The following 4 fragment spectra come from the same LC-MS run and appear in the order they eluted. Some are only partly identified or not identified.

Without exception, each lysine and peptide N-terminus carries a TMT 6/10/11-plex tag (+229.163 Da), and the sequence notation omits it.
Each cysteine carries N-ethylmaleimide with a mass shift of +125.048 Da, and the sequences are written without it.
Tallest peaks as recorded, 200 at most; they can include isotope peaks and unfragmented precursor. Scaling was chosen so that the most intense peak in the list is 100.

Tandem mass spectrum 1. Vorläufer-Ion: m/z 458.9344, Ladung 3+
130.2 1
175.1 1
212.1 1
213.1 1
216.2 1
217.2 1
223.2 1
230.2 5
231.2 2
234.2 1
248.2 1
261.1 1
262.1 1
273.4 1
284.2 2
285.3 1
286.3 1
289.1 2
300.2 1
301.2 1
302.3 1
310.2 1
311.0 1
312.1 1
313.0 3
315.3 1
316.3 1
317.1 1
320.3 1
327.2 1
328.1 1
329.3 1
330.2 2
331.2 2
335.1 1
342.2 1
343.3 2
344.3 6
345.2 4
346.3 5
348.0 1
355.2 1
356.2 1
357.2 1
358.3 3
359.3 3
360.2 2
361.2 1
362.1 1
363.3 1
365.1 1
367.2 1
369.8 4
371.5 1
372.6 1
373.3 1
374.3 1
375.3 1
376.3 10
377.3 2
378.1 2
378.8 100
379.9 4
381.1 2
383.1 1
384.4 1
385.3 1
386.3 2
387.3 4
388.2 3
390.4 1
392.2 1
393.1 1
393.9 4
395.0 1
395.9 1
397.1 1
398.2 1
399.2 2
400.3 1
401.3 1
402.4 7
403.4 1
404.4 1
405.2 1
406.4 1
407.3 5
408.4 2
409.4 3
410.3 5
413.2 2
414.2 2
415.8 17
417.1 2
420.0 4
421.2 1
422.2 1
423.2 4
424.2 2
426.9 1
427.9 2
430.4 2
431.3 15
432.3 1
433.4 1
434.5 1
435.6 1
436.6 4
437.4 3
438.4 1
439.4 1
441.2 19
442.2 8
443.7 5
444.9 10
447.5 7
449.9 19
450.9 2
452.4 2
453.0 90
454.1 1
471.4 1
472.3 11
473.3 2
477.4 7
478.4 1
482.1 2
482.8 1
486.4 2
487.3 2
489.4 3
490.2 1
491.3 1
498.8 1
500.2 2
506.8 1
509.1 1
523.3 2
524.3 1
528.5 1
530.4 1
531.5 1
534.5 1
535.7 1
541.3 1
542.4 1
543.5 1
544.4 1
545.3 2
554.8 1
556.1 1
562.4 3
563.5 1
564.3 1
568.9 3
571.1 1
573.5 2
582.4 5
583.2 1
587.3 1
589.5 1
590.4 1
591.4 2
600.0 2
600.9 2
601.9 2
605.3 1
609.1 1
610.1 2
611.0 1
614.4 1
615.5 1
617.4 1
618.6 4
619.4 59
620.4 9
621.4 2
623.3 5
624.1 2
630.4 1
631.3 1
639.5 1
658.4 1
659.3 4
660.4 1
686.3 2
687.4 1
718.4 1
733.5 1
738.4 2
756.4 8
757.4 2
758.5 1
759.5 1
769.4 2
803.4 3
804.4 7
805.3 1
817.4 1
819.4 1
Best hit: unknown

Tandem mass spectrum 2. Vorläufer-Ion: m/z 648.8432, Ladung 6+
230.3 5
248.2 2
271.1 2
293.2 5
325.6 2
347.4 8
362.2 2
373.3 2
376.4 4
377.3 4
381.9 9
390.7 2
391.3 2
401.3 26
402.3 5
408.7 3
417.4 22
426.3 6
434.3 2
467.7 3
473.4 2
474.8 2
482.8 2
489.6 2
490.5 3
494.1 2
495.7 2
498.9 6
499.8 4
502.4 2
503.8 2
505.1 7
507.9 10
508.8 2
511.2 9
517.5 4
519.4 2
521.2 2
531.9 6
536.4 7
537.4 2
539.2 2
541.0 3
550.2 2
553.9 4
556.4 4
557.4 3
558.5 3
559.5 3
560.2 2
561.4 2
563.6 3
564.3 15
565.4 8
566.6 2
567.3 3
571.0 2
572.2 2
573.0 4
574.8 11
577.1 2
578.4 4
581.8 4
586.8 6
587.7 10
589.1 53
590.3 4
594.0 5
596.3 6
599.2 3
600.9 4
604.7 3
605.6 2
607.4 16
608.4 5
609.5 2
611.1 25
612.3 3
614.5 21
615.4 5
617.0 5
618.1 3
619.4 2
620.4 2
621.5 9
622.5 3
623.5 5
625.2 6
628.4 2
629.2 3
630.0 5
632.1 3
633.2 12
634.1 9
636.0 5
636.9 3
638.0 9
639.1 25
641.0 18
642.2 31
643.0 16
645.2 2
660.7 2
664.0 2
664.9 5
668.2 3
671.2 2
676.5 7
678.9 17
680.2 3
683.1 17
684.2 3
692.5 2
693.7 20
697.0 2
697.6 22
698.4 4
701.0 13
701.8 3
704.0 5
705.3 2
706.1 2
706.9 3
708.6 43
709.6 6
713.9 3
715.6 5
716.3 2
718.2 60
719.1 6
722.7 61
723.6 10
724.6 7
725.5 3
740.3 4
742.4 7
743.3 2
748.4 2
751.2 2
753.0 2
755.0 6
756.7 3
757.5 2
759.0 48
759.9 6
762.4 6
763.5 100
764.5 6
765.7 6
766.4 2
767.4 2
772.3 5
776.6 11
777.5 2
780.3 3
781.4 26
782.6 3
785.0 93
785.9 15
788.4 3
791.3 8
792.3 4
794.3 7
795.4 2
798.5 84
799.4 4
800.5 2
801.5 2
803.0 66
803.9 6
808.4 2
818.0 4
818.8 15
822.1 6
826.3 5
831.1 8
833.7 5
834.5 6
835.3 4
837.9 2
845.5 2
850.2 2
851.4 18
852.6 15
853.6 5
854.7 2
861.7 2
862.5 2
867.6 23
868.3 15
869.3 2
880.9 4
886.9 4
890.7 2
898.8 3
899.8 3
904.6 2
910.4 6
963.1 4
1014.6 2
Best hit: no peptide assigned

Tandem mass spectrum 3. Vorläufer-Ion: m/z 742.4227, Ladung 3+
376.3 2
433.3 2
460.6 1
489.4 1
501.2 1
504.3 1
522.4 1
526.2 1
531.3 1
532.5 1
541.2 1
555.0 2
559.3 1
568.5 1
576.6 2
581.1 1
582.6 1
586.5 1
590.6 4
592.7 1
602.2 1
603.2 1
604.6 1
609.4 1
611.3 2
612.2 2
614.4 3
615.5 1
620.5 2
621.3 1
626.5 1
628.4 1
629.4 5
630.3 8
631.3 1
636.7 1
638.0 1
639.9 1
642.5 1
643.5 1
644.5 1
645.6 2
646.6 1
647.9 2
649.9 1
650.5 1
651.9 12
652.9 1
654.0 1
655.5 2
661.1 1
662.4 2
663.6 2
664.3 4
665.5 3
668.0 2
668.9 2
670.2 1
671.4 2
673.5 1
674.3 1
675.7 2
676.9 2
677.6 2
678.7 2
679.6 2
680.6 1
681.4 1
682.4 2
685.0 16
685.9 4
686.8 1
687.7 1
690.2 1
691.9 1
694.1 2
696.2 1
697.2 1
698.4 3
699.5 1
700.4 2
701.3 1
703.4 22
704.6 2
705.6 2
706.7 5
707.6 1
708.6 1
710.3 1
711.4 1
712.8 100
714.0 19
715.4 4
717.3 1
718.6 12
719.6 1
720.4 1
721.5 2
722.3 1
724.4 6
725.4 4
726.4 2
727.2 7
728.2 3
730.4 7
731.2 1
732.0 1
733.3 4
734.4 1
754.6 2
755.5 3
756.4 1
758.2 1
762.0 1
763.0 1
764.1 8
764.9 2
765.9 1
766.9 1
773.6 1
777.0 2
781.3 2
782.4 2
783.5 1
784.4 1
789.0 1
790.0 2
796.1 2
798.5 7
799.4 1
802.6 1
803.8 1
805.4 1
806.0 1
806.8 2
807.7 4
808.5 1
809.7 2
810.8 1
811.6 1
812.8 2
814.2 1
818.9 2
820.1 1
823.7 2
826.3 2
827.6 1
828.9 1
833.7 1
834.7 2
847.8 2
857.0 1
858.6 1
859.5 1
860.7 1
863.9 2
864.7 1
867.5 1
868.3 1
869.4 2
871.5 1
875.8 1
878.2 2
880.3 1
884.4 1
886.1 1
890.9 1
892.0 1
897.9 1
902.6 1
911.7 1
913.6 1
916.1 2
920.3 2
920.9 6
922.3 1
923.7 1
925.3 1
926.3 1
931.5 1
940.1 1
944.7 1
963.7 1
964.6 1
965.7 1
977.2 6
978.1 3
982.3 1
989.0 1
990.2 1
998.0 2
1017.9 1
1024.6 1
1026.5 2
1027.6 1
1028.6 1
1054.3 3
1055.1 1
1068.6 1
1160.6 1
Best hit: no confident match

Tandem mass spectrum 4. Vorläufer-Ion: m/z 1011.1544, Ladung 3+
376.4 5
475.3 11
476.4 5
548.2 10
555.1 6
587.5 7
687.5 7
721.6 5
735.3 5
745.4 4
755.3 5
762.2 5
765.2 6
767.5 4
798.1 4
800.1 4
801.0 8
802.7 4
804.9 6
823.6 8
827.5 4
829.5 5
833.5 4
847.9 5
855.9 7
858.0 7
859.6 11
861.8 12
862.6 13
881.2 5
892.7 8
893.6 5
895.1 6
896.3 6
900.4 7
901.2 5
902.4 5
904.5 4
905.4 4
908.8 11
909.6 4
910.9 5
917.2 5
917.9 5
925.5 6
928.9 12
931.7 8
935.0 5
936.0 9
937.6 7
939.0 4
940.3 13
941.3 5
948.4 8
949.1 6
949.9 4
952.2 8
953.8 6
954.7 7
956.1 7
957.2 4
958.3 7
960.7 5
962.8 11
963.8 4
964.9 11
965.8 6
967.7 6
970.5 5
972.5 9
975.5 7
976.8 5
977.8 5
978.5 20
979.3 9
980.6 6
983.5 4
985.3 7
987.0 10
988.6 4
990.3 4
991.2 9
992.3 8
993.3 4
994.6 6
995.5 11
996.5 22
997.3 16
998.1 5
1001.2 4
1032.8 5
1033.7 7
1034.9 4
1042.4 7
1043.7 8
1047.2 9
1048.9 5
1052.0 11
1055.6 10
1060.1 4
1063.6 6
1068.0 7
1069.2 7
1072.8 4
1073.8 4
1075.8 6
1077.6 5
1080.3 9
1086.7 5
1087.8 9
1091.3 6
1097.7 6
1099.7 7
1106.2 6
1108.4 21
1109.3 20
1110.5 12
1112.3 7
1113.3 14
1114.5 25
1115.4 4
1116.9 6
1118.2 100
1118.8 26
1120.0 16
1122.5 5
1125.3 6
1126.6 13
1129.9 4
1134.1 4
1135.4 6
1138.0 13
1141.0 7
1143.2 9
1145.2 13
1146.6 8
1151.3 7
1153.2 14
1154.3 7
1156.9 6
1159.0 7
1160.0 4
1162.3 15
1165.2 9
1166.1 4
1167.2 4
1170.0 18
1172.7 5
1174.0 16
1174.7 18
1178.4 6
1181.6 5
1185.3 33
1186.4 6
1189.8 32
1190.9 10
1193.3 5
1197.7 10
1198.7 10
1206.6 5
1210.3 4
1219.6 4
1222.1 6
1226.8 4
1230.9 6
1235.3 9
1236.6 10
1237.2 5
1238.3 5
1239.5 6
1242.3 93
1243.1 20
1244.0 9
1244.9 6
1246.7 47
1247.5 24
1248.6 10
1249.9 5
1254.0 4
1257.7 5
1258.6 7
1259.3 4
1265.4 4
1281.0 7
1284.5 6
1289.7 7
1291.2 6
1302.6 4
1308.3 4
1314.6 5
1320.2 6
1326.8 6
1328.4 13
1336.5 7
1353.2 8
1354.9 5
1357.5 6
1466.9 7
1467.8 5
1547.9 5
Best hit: none found

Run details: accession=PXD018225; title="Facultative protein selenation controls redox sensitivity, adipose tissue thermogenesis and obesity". The sample was taken from Mus musculus. Digested with trypsin. Fragmentation by CID; spectra measured on LTQ Orbitrap Velos. The fragment scans are low resolution (about ±0.5 m/z).